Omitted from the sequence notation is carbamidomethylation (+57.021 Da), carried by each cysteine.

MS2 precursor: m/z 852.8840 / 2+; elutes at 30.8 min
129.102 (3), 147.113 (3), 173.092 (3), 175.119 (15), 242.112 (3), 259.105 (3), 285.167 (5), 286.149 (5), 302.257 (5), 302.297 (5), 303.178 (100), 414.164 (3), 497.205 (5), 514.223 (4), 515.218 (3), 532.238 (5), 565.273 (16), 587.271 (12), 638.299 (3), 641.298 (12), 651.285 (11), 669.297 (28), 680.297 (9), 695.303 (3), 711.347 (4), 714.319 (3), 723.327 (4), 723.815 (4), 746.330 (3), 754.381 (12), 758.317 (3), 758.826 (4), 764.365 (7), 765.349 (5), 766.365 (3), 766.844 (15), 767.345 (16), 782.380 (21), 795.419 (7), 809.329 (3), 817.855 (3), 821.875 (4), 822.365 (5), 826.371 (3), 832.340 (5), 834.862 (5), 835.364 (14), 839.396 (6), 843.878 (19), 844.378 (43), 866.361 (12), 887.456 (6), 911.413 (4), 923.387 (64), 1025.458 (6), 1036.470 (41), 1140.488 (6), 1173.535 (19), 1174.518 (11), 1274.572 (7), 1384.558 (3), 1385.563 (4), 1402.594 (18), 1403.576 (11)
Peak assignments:
  173.09 b2
  175.12 y1
  242.11 b3-H2O
  259.11 internal SGN
  285.17 y2-H2O
  286.15 y2-NH3
  303.18 y2
  414.16 b5-NH3
  514.22 b6-H2O
  515.22 b6-NH3
  532.24 b6
  565.27 y4
  587.27 y10(2+)
  641.30 a7
  651.29 b7-H2O
  669.30 b7
  680.30 y5
  714.32 y13-H2O(2+)
  723.33 y13(2+)
  754.38 a8
  758.32 y14-NH3(2+)
  764.37 b8-H2O
  765.35 b8-NH3
  766.84 y14(2+)
  767.35 y14(2+) 13C
  782.38 b8
  809.33 y6
  822.37 b9-NH3
  839.40 b9
  843.88 precursor-H2O(2+)
  844.38 precursor-NH3(2+)
  866.36 y7
  923.39 y8
  1025.46 b11
  1036.47 y9
  1140.49 b12
  1173.54 y10
  1274.57 y11
  1384.56 b14-H2O
  1385.56 b14-NH3
  1402.59 b14
Top hit: ATSGNTHLGGEDFDQR
Posterior probability: 99%
Calculated monoisotopic mass: 1703.7499 Da
Mass error: +2.1 ppm
Bond coverage: 12 of 15
Residues the ladder does not order: A1-T2, G4-N5, F13-D14

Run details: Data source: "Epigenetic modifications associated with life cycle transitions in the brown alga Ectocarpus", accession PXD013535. The sample originates from Ectocarpus siliculosus. Sample conditions: strain: Ec32; material: histones from isolated nuclei; extract: acid-extracted histones, SDS-PAGE gel band, protease digest. Proteolysis: trypsin. Instrument: Q Exactive HF-X (fragmentation by HCD).